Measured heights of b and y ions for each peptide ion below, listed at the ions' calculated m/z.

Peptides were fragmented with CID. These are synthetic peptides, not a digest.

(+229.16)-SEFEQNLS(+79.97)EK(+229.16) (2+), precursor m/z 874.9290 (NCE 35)
  [317.2022 0.050] "b1"
  [376.2757 1.000] "y1"
  [446.2448 0.310] "b2"
  [505.3183 0.950] "y2"
  [514.2548 0.040] "y6²⁺"
  [593.3132 0.240] "b3"
  [672.3167 0.220] "y3"
  [716.8315 0.090] "y9²⁺"
  [722.3558 0.780] "b4"
  [785.4008 0.090] "y4"
  [850.4144 0.430] "b5"
  [899.4437 0.090] "y5"
  [964.4573 0.380] "b6"
  [1077.5414 0.380] "b7"
  [1156.5448 0.040] "y7"
  [1303.6133 0.200] "y8"
  [1373.5824 0.130] "b9"
  [1432.6559 0.040] "y9"

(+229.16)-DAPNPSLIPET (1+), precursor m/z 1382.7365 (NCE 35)
  [416.2343 0.040] "b2"
  [627.3300 0.130] "b4"
  [724.3827 0.020] "b5"
  [811.4147 0.140] "b6"
  [924.4988 0.560] "b7"
  [967.5095 0.020] "y9"
  [1037.5829 1.000] "b8"
  [1038.5466 0.120] "y10"
  [1263.6782 0.100] "b10"

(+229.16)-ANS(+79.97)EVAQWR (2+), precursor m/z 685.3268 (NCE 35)
  [301.2073 0.210] "b1"
  [361.1983 0.300] "y2"
  [415.2502 0.250] "b2"
  [489.2568 0.370] "y3"
  [535.2267 0.010] "y8²⁺"
  [560.2939 0.920] "y4"
  [582.2486 0.050] "b3"
  [659.3624 0.620] "y5"
  [711.2912 0.070] "b4"
  [788.4050 1.000] "y6"
  [810.3596 0.560] "b5"
  [881.3967 0.330] "b6"
  [955.4033 0.090] "y7"
  [1009.4553 0.350] "b7"
  [1069.4463 0.070] "y8"
  [1195.5347 0.120] "b8"

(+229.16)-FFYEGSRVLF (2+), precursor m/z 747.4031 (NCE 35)
  [279.1703 0.021] "y2"
  [377.2386 0.208] "b1"
  [378.2387 0.052] "y3"
  [485.7533 0.010] "y8²⁺"
  [524.3070 0.188] "b2"
  [534.3398 0.021] "y4"
  [559.2875 1.000] "y9²⁺"
  [608.3217 0.198] "b8²⁺"
  [621.3719 0.042] "y5"
  [664.8636 0.625] "b9²⁺"
  [678.3933 0.448] "y6"
  [687.3704 0.188] "b3"
  [807.4359 0.083] "y7"
  [816.4130 0.469] "b4"
  [873.4344 0.083] "b5"
  [960.4664 0.062] "b6"
  [970.4993 0.188] "y8"
  [1117.5676 0.292] "y9"
  [1215.6360 0.010] "b8"